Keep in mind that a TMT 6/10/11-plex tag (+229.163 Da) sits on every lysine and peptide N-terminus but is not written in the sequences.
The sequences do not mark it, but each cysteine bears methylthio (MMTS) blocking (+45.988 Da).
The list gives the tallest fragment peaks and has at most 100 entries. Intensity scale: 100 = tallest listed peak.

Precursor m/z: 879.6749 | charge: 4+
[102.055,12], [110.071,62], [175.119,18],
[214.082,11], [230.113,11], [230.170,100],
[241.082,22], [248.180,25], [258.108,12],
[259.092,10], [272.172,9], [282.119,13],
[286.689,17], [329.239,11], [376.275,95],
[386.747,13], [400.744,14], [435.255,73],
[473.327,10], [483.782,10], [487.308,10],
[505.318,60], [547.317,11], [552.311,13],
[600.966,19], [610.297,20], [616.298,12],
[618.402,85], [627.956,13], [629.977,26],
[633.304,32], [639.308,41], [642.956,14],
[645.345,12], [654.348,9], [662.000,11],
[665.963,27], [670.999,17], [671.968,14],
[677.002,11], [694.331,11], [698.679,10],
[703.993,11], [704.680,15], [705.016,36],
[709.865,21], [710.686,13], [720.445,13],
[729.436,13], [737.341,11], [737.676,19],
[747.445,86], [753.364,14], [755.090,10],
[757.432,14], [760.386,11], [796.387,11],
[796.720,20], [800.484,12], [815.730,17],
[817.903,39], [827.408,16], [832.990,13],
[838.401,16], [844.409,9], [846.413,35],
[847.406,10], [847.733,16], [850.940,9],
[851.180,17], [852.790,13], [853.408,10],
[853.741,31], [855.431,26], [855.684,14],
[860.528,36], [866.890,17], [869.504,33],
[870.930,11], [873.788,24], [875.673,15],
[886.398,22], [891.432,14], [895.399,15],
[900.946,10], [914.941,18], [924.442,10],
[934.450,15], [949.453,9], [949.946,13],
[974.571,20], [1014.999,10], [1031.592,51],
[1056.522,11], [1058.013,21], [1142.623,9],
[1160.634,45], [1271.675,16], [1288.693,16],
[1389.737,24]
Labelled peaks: y1 = 376.275, y2 = 505.318, y3 = 618.402, y4 = 747.445, y5 = 860.528, y6 = 974.571, y7 = 1031.592, y8 = 1160.634, y9 = 1288.693, y10 = 1389.737, y18+++ = 753.364, b1 = 329.239, b3++ = 286.689, b5 = 800.484, b5++ = 400.744, b10++ = 694.331, b13++ = 866.890, b14++ = 895.399, b15+++ = 642.956, b16+++ = 671.968, y2-H2O = 487.308, y4-H2O = 729.436, y8-H2O = 1142.623, y9-NH3 = 1271.675, y17-NH3++ = 1056.522, b6-H3PO4 = 869.504, b6-H3PO4++ = 435.255, b7-H3PO4++ = 483.782, b8-H3PO4++ = 552.311, b10-H3PO4++ = 645.345, b11-H3PO4++ = 709.865, b12-H3PO4++ = 760.386, b13-H3PO4++ = 817.903, b14-H3PO4++ = 846.413, b14-H2O++ = 886.398, b15-H3PO4++ = 914.941, b17-H3PO4++ = 1014.999, internal TQ = 230.113, internal EE-H2O = 241.082, internal QE = 258.108, internal EE = 259.092, internal GHS = 282.119, immonium E = 102.055, immonium H = 110.071, intact tag = 230.170
Matches:
  VSRVES[Phospho]PHGEETDGHSLTQEGNLELEK (confidence 0.90)
Precursor mass error: -7.9 ppm | Share of listed intensity explained: 59% | Bonds covered: 19 of 26 | Organism: Mus musculus | Order not fixed by the main ion series: S2-R3, V4-E5, S6-G9, E11-D13

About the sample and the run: Taxon: Mus musculus. Sample details: strain: C57BL/6J; material: quadriceps muscle; extract: TiO2 phosphopeptide enrichment (acetyl-lysine flow-through); sex: female; mixed groups: young, aged, aged + Corylin, pooled reference. Proteins were subjected to digestion with trypsin. MS instrument: Orbitrap Fusion Lumos.